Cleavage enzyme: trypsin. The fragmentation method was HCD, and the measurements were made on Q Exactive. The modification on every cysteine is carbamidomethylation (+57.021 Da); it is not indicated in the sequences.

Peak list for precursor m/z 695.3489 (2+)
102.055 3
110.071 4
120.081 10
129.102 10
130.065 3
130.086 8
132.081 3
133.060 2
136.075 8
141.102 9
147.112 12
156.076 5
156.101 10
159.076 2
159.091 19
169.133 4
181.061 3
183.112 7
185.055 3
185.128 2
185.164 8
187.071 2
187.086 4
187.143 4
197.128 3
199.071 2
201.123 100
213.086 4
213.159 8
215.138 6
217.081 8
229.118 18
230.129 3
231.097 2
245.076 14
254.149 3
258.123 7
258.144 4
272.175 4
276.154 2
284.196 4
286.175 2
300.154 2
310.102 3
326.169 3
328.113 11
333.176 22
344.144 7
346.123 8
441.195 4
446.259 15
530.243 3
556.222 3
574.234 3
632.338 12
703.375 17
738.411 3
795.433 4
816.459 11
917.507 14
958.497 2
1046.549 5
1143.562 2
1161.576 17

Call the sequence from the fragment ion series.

Taking the precursor at m/z 695.3489 with its charge of 2+, we get a neutral mass of 1388.683 Da.

Take water plus a proton (19.018) as the start and read the y series from the C-terminus:
y1 147.112: +128.094 = K
y2 276.154: +129.042 = E
y3 333.176: +57.022 = G
y4 446.259: +113.083 = L/I
y5 632.338: +186.079 = W
y6 703.375: +71.037 = A
y7 816.459: +113.084 = L/I
y8 917.507: +101.048 = T
y9 1046.549: +129.042 = E
y10 1161.576: +115.027 = D
Gap between the last y ion and the whole peptide (MH+): 228.11 = a gap that may be D + L/I, or E + V (this step gives no order)

b series from the N-terminal end, starting value H+ (1.007):
b2 229.118: +228.111 = a gap that may be D + L/I, or E + V, or M + P (this step gives no order)
b3 344.144: +115.026 = D
b5 574.234: +230.090 = a gap that may be E + T, or M + V (this step gives no order)

Reading, N- to C-terminus: [228.111 Da]DETLAWLGEK (unresolved stretches are given as masses). Any L could be I.

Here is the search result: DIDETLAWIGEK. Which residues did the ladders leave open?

- DI: calculated 228.111, observed 228.111
The whole peptide comes to 1388.682 Da, against 1388.683 measured.

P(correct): 99%
Fragment annotation:
102.055,imm(E)
129.102,y1-H2O+
130.086,y1-NH3+
147.112,y1+
159.076,internal-GE-CO
159.091,imm(W)
185.128,internal-LA
187.071,internal-GE
187.143,internal-TL-CO
197.128,internal-TL-H2O
201.123,a2+
213.086,internal-ET-H2O
215.138,internal-TL
217.081,internal-DE-CO
229.118,b2+
230.129,internal-AW-CO
231.097,internal-ET
245.076,internal-DE
258.123,internal-AW
258.144,y2-H2O+
276.154,y2+
286.175,internal-TLA
300.154,internal-IGE
328.113,internal-DET-H2O
333.176,y3+
344.144,b3+
346.123,internal-DET
446.259,y4+
556.222,b5-H2O+
574.234,b5+
632.338,y5+
703.375,y6+
816.459,y7+
917.507,y8+
1046.549,y9+
1143.562,y10-H2O+
1161.576,y10+